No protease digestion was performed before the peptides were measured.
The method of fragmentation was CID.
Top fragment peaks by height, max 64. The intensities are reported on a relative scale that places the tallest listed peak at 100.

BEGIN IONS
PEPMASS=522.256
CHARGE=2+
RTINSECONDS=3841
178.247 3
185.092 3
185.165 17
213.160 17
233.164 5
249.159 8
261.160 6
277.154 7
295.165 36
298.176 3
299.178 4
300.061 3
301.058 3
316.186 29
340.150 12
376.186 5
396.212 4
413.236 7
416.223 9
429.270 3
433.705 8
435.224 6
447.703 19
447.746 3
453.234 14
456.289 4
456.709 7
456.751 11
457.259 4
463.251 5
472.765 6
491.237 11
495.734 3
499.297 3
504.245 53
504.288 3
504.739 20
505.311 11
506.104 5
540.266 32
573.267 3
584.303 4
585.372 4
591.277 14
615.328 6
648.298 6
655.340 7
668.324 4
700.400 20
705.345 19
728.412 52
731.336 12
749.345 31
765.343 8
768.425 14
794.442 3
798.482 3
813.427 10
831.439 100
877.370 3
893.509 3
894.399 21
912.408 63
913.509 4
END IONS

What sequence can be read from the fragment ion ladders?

With m/z 522.256 and charge 2+, the precursor has a neutral mass of 1042.497 Da.

y series, read from the C-terminus, starting from water plus a proton (19.018):
y2 295.165: +276.147 = possibly L/I + Y (order not shown)
y3 396.212: +101.047 = T
y4 453.234: +57.022 = G
y5 540.266: +87.032 = S
y6 668.324: +128.058 = Q
From: last y ion; to: whole peptide (MH+); difference: 375.18 = a gap that this step does not resolve

b ladder as read from the N-terminus, with a proton (1.007) as the base:
b2 261.160: +260.153 = possibly F + L/I (order not shown)
b3 376.186: +115.026 = D
b4 504.245: +128.059 = Q
b5 591.277: +87.032 = S
b6 648.298: +57.021 = G
b7 749.345: +101.047 = T
b8 912.408: +163.063 = Y
Delta mass, final b ion to full peptide (MH+ minus water): 113.09 = L/I

Sequence with mass gaps: [gap 260.153]DQSGTYL. Each L may be isoleucine.

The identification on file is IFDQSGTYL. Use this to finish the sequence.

260.153 Da is IF, whose residues add up to 260.152.
The peptide's calculated mass is 1042.497 Da.

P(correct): 0.99
Interpreted peaks:
- 295.165: y2 +YL
- 396.212: y3 +T
- 453.234: y4 +G
- 540.266: y5 +S
- 668.324: y6 +Q
- 261.160: b2 +IF
- 376.186: b3 +D
- 504.245: b4 +Q
- 591.277: b5 +S
- 648.298: b6 +G
- 749.345: b7 +T
- 912.408: b8 +Y
- 277.154: y2-H2O
- 435.224: y4-H2O
- 765.343: y7-H2O
- 573.267: b5-H2O
- 731.336: b7-H2O
- 894.399: b8-H2O
- 233.164: a2